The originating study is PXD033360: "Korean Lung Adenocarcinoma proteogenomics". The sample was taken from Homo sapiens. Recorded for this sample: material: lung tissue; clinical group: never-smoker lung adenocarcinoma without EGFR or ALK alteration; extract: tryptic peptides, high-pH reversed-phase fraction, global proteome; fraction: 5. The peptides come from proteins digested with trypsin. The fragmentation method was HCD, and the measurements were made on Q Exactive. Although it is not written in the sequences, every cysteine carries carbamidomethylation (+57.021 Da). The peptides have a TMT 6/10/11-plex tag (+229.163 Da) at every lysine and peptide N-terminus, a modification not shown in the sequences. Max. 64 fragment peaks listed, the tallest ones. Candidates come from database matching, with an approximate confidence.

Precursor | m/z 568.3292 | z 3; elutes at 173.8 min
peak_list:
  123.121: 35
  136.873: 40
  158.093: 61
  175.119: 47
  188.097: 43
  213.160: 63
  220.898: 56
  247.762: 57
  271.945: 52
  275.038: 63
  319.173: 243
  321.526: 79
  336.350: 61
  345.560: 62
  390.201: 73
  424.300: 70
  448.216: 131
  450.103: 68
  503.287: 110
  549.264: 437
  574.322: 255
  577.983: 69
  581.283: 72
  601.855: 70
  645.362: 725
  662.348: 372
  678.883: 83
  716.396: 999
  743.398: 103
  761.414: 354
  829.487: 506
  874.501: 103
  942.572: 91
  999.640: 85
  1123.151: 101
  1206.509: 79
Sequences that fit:
1) CLAAALIVLTESGR	99%
Modifications: only the fixed ones
Elemental formula: C71[13C]4H132N19[15N]O22S
Monoisotopic mass: 1701.9650 Da
Intensity explained: 79%
Backbone bonds with an ion: 12 of 13
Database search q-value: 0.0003
Organism: Homo sapiens
Fragment ions: 158.093 = y(1)-NH3 | 175.119 = y(1) | 213.160 = IV internal | 319.173 = y(3) | 390.201 = b(1) | 448.216 = y(4) | 503.287 = b(2) | 549.264 = y(5) | 574.322 = b(3) | 645.362 = b(4) | 662.348 = y(6) | 716.396 = b(5) | 743.398 = y(7)-H2O | 761.414 = y(7) | 829.487 = b(6) | 874.501 = y(8) | 942.572 = b(7)